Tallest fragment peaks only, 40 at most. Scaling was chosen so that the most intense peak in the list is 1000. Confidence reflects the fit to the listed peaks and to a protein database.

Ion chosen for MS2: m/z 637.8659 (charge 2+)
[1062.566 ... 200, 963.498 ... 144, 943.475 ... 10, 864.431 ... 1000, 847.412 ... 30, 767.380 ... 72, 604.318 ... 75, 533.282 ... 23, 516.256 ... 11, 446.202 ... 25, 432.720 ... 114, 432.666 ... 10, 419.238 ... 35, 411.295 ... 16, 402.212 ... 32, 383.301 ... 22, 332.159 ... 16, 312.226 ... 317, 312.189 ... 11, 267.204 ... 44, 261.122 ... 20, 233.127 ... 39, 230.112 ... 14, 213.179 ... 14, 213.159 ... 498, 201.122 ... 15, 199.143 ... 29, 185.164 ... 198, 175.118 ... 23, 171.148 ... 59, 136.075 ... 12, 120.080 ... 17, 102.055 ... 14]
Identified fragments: [(175.118, "y1 +R"), (419.238, "y3 +PF"), (533.282, "y4 +N"), (604.318, "y5 +A"), (767.380, "y6 +Y"), (864.431, "y7 +P"), (432.720, "y7++"), (963.498, "y8 +V"), (1062.566, "y9 +V"), (213.159, "b2 +LV"), (312.226, "b3 +V"), (411.295, "b4 +V"), (402.212, "y3-NH3"), (516.256, "y4-NH3"), (847.412, "y7-NH3"), (185.164, "a2"), (383.301, "a4"), (171.148, "VV-CO internal"), (199.143, "VV internal"), (233.127, "PY-CO internal"), (261.122, "PY internal"), (332.159, "PYA internal"), (446.202, "PYAN internal"), (120.080, "immonium F"), (136.075, "immonium Y")]
Candidate: LVVVPYANPFR
Certainty: 99%
Chemical formula: C62H95N15O14 | Theoretical neutral mass: 1273.7183 Da | Matched intensity: 96% | Cleavages seen: 8 of 10 | Protein's organism: Blautia producta | Order taken from the database: L1-V2, P9-F10

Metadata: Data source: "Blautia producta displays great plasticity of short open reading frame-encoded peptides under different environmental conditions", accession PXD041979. The biological material was derived from Blautia producta ATCC 27340 = DSM 2950. Sample conditions: strain: DSM 2950; genome: CP039126; material: cells; time: exponential phase; medium: YCFA; extract: low-molecular-weight fraction, basic depletion (ACN/TEAB). Enzyme: trypsin. How were the ions fragmented? By HCD.